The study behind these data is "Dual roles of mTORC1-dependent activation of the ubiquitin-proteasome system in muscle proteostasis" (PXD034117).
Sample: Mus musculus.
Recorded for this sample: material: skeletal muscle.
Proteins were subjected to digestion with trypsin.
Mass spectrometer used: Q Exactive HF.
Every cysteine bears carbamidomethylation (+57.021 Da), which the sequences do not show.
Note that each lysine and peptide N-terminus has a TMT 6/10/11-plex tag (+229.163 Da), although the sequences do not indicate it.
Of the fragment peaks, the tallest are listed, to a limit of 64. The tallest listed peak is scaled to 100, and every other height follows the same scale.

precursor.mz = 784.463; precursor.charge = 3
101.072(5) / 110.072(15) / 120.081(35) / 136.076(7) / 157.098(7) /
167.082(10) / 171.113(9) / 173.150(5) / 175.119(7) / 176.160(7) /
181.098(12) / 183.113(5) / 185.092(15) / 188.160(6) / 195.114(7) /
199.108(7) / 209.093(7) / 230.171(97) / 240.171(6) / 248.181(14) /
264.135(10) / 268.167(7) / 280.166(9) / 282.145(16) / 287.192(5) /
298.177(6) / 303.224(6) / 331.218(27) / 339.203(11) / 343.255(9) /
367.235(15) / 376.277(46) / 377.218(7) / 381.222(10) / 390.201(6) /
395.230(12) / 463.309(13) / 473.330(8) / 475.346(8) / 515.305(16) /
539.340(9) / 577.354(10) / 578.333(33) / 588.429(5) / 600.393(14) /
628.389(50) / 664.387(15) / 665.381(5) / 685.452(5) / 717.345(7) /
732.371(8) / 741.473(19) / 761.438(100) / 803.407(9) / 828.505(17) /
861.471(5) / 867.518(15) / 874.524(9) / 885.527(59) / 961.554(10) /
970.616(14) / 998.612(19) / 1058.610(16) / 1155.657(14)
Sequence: TPSLISGIPTPPSLPSNSK
Certainty: 99%
Calculated monoisotopic mass: 2350.3514 Da; Matched intensity: 76%; Bonds covered: 16 of 18; Protein match: T-box transcription factor TBX15 (Tbx15, O70306); Measured neutral mass: 2350.367 Da; Order not shown by the fragments: P2-S3, P9-T10
Ions assigned:
101.072(5) ? / 110.072(15) ? / 120.081(35) ? / 136.076(7) ? / 157.098(7) internal PS-CO /
167.082(10) internal PS-H2O / 171.113(9) internal GI / 173.150(5) ? / 175.119(7) ? / 176.160(7) ? /
181.098(12) internal PT-H2O / 183.113(5) ? / 185.092(15) internal PS / 188.160(6) ? / 195.114(7) internal PP /
199.108(7) internal PT / 209.093(7) ? / 230.171(97) intact tag / 240.171(6) ? / 248.181(14) ? /
264.135(10) internal PPS-H2O / 268.167(7) internal GIP / 280.166(9) internal PSL-H2O / 282.145(16) internal PPS / 287.192(5) ? /
298.177(6) internal PSL / 303.224(6) a1 / 331.218(27) b1 / 339.203(11) ? / 343.255(9) ? /
367.235(15) ? / 376.277(46) y1 / 377.218(7) ? / 381.222(10) y5^2 / 390.201(6) ? /
395.230(12) internal PPSL / 463.309(13) y2 / 473.330(8) ? / 475.346(8) ? / 515.305(16) b3 /
539.340(9) ? / 577.354(10) y3 / 578.333(33) y9^2 / 588.429(5) ? / 600.393(14) a4 /
628.389(50) b4 / 664.387(15) y4 / 665.381(5) ? / 685.452(5) ? / 717.345(7) ? /
732.371(8) ? / 741.473(19) b5 / 761.438(100) y5 / 803.407(9) ? / 828.505(17) b6 /
861.471(5) ? / 867.518(15) b7-H2O / 874.524(9) y6 / 885.527(59) b7 / 961.554(10) y7 /
970.616(14) a8 / 998.612(19) b8 / 1058.610(16) y8 / 1155.657(14) y9